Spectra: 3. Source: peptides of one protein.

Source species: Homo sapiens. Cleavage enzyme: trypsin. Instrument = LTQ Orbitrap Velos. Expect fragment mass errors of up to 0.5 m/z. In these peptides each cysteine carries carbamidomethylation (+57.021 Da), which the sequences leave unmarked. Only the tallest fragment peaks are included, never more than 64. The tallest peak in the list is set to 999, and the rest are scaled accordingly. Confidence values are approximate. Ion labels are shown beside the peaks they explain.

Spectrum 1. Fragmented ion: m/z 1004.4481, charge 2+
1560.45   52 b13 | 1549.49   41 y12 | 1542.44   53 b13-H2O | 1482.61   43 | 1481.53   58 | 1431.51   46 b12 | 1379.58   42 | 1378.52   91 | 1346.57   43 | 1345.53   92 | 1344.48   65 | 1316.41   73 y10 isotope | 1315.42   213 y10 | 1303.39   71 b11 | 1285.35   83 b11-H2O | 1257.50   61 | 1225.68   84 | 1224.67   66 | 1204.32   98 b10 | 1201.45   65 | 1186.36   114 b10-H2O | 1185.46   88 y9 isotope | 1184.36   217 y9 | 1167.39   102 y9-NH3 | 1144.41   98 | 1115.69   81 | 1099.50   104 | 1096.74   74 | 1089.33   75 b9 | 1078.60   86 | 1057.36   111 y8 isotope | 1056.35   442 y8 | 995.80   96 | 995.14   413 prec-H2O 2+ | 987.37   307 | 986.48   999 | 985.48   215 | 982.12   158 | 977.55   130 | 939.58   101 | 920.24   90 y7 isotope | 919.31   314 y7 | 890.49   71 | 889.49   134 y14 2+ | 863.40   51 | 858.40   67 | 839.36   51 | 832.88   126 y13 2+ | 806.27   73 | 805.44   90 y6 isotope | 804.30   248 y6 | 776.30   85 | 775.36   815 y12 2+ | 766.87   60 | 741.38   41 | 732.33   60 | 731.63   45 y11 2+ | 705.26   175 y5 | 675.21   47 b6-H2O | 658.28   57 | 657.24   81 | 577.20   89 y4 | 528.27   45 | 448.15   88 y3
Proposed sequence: ETLDSFMQHDVQELCR - confident

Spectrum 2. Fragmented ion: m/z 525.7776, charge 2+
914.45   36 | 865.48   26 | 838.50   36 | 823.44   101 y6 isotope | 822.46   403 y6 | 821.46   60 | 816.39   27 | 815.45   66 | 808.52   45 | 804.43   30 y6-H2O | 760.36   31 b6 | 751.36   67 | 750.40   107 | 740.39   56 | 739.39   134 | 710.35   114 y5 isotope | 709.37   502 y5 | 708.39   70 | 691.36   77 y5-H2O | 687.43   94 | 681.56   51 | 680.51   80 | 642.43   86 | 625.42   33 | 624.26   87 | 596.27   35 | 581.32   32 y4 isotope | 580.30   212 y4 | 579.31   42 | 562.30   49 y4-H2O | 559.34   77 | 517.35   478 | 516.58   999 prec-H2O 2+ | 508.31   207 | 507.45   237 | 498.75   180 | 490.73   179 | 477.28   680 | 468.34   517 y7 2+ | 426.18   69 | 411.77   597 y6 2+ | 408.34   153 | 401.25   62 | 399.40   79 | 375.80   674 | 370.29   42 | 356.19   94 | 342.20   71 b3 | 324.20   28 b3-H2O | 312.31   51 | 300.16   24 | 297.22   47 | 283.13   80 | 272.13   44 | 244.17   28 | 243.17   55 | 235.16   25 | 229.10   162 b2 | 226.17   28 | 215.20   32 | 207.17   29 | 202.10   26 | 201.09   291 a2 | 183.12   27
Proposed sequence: DLLEECK[Label:13C(6)15N(2)]K[Label:13C(6)15N(2)] - confident

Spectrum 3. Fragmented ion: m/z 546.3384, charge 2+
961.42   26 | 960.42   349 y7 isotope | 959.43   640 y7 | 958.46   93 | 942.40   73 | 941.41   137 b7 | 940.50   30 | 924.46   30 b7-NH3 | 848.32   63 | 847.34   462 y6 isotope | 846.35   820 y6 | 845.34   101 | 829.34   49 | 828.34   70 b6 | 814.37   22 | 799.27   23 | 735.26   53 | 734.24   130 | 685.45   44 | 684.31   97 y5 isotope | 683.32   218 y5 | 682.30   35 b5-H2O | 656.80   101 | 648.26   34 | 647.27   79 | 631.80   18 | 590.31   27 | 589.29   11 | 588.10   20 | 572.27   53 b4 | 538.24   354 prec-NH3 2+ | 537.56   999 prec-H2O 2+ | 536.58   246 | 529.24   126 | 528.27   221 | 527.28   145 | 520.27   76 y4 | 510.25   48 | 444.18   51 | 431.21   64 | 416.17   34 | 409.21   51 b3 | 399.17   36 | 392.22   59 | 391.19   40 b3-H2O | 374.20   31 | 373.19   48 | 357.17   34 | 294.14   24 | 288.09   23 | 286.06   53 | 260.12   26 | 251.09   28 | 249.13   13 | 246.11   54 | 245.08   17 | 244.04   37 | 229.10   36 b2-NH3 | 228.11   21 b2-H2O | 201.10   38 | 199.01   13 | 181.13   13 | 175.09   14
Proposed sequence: K[Label:2H(4)]LYYQQLK[Label:2H(4)] - confident

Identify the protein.
Ubiquitin carboxyl-terminal hydrolase 7 (USP7, Q93009).

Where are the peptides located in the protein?
ETLDSFMQHDVQELCR (286-301), KLYYQQLK (875-882), DLLEECKK (920-927).

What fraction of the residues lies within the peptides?
3% (32 of 1102 residues).